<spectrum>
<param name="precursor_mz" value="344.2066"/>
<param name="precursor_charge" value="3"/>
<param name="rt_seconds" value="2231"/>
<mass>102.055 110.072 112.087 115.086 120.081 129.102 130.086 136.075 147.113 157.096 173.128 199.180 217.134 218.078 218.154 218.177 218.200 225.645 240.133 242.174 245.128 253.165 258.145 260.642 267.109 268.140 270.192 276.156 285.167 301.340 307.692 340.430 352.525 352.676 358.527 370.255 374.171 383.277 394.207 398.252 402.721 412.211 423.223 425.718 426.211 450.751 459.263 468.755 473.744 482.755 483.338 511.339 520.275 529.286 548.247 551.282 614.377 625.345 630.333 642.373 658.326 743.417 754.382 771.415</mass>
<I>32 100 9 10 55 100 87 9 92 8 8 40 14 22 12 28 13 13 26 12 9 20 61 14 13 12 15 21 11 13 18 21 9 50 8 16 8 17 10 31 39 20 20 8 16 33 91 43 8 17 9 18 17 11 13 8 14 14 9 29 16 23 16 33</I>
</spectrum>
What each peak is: y1 at 147.11 | y2 at 276.16 | y3 at 423.22 | y4 at 520.28 | y4++ at 260.64 | y6++ at 402.72 | y7++ at 459.26 | b3 at 383.28 | b4 at 511.34 | y1-H2O at 129.10 | y1-NH3 at 130.09 | y2-H2O at 258.15 | y6-NH3++ at 394.21 | y7-NH3++ at 450.75 | a2 at 199.18 | a4 at 483.34 | int. PFE at 374.17 | int. LRQ at 398.25 | int. RQPF at 529.29 | E immonium at 102.06 | R-NH3 immonium at 112.09 | F immonium at 120.08
Suggested sequence: LLRQPFEK, 0.99
Mods: none; Mass error: +0.8 ppm; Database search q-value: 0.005; Protein: Alpha-1-syntrophin (Snta1, Q61234); Residues: 443-450; Organism: Mus musculus; Observed mass: 1029.598 Da; Cleavage: one end was not made by the enzyme; Stretches of unproven order: none

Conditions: Taxonomy: Mus musculus. Conditions of this sample: strain: C57BL/10J; extract: SDS lysate, MED FASP LysC and trypsin digest. The peptides result from digestion with trypsin. The measurements used Q Exactive HF as the mass spectrometer and HCD for fragmentation.